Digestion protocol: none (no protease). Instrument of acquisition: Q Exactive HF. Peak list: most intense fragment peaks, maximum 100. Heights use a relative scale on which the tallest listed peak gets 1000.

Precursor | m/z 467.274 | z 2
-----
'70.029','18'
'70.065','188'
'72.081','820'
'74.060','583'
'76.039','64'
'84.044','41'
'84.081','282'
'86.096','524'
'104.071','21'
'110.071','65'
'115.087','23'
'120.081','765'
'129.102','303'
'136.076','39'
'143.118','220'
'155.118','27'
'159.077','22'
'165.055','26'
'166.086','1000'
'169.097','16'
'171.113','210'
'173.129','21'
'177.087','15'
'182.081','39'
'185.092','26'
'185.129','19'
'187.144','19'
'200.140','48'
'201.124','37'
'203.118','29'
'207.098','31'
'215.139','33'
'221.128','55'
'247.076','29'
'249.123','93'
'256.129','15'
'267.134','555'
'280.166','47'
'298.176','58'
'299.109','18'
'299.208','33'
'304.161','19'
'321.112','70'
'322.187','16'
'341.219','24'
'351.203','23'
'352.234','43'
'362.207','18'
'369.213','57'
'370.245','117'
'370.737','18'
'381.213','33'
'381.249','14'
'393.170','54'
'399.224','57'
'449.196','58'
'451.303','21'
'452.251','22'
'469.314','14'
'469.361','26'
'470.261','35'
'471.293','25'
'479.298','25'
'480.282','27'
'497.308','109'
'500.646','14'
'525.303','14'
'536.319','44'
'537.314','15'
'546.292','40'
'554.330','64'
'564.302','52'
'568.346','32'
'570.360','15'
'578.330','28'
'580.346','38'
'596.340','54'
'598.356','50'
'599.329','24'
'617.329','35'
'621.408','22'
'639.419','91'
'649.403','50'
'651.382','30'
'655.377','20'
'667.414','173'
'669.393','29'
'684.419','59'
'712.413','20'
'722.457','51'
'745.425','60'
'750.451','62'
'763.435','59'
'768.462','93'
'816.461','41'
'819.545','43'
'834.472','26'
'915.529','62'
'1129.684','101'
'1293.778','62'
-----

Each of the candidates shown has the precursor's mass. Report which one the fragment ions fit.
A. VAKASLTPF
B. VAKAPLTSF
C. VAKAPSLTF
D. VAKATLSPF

Answer: C
b and y ions matched: 9 for A, 9 for B, 11 for C and 9 for D.

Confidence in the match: high, 99%
Explained peaks:
70.065: imm P
72.081: imm V
74.060: imm T
84.081: imm K-NH3
86.096: imm L/I
120.081: imm F
143.118: a2+
166.086: y1+
169.097: int AP
171.113: b2+
173.129: int SL-CO
185.092: int PS
187.144: int LT-CO
200.140: int AK
201.124: int SL
215.139: int LT
249.123: y2-H2O+
256.129: int APS
267.134: y2+
280.166: int PSL-H2O
298.176: int PSL
299.208: b3+
352.234: b4-H2O+
362.207: y3-H2O+
369.213: int APSL
370.245: b4+
399.224: int PSLT
536.319: b6-H2O+
546.292: y5-H2O+
554.330: b6+
564.302: y5+
617.329: y6-H2O+
639.419: a7+
649.403: b7-H2O+
667.414: b7+
745.425: y7-H2O+
750.451: b8-H2O+
763.435: y7+
768.462: b8+
816.461: y8-H2O+
834.472: y8+